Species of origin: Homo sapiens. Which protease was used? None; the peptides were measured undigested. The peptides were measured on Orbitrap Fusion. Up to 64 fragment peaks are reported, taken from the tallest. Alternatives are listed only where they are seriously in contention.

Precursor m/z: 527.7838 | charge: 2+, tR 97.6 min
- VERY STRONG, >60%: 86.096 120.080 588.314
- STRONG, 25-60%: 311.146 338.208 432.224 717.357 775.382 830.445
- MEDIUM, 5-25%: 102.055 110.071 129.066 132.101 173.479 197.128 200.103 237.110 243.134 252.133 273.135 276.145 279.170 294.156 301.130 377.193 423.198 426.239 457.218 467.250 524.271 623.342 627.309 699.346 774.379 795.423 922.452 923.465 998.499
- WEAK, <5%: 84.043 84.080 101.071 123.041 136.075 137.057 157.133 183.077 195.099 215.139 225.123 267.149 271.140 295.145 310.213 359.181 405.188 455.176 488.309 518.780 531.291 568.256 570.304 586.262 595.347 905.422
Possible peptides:
- (pyro)-QILEGVHYL | 0.99
Mods: cyclisation to pyroglutamate on the N-terminus; Formula: C50H75N11O14; Error: +3.4 ppm; Bond coverage: 6 of 8; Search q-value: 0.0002; Taxon: Homo sapiens; Order not fixed by the main ion series: Q1-I2, H7-Y8
Annotated peaks: [(84.043, "a1+"), (86.096, "imm. L/I"), (101.071, "imm. Q"), (102.055, "imm. E"), (110.071, "imm. H"), (132.101, "y1+"), (136.075, "imm. Y"), (197.128, "a2+"), (215.139, "internal LE-CO"), (225.123, "b2+"), (243.134, "internal LE"), (273.135, "internal HY-CO"), (294.156, "internal GVH"), (301.130, "internal HY"), (310.213, "a3+"), (338.208, "b3+"), (359.181, "y6++"), (423.198, "internal EGVH"), (432.224, "y3+"), (457.218, "internal GVHY"), (467.250, "b4+"), (518.780, "precursor-H2O++"), (524.271, "b5+"), (531.291, "y4+"), (588.314, "y5+"), (595.347, "a6+"), (623.342, "b6+"), (699.346, "y6-H2O+"), (717.357, "y6+"), (830.445, "y7+"), (923.465, "b8+")]
Probable second peptide in the scan: AQAQEVFFL [z=2] - b2+ 200.103, b3+ 271.140, y2+ 279.170, y3+ 426.239, b6+ 627.309, b7+ 774.379